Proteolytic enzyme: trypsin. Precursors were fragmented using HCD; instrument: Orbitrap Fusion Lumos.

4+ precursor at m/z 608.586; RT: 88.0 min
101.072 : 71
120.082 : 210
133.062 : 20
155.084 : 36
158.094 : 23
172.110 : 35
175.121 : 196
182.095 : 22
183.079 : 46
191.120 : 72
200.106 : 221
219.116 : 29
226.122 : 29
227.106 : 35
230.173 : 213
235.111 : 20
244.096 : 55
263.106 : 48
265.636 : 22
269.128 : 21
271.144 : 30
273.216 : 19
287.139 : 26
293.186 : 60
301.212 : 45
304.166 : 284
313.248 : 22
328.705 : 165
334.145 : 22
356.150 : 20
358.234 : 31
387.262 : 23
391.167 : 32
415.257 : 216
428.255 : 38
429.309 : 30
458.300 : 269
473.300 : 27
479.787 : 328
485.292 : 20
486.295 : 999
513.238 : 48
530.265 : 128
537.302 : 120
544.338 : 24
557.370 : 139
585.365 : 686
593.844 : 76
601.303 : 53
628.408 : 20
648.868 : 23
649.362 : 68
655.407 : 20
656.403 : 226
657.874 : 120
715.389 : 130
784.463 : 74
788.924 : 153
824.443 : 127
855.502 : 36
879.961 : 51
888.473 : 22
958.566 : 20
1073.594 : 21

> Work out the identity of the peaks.
m/z 175.121: y1 +R
m/z 304.166: y2 +E
m/z 530.265: y4 +PE
m/z 265.636: y4 2+
m/z 601.303: y5 +A
m/z 958.566: y6 +K[+229.1629]
m/z 479.787: y6 2+
m/z 1073.594: y7 +D
m/z 537.302: y7 2+
m/z 593.844: y8 2+ +I
m/z 657.874: y9 2+ +Q
m/z 715.389: y10 2+ +D
m/z 788.924: y11 2+ +F
m/z 824.443: y12 2+ +A
m/z 888.473: y13 2+ +Q
m/z 301.212: b1 +[+229.1629]-A
m/z 358.234: b2 +G
m/z 415.257: b3 +G
m/z 486.295: b4 +A
m/z 585.365: b5 +V
m/z 656.403: b6 +A
m/z 784.463: b7 +Q
m/z 855.502: b8 +A
m/z 158.094: y1-NH3
m/z 287.139: y2-NH3
m/z 513.238: y4-NH3
m/z 648.868: y9-H2O 2+
m/z 649.362: y9-NH3 2+
m/z 879.961: y13-NH3 2+
m/z 273.216: a1
m/z 387.262: a3
m/z 458.300: a4
m/z 557.370: a5
m/z 628.408: a6
m/z 172.110: internal AQ-CO
m/z 191.120: internal AF-CO
m/z 200.106: internal AQ
m/z 219.116: internal AF
m/z 227.106: internal PE
m/z 235.111: internal FD-CO
m/z 244.096: internal DQ
m/z 263.106: internal FD
m/z 271.144: internal AQA
m/z 334.145: internal AFD
m/z 356.150: internal PEE
m/z 391.167: internal FDQ
m/z 429.309: internal K[+229.1629]A
m/z 473.300: internal DK[+229.1629]
m/z 544.338: internal DK[+229.1629]A
m/z 655.407: internal K[+229.1629]APE
m/z 101.072: immonium Q
m/z 120.082: immonium F
m/z 230.173: cleaved tag

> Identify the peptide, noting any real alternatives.
1. [+229.1629]-AGGAVAQAFDQIDK[+229.1629]APEER 0.99

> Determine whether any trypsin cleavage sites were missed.
The count is 1, after K14.

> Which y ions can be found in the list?
y1, y2, y4, y5, y6, y7, y8, y9, y10, y11, y12 and y13.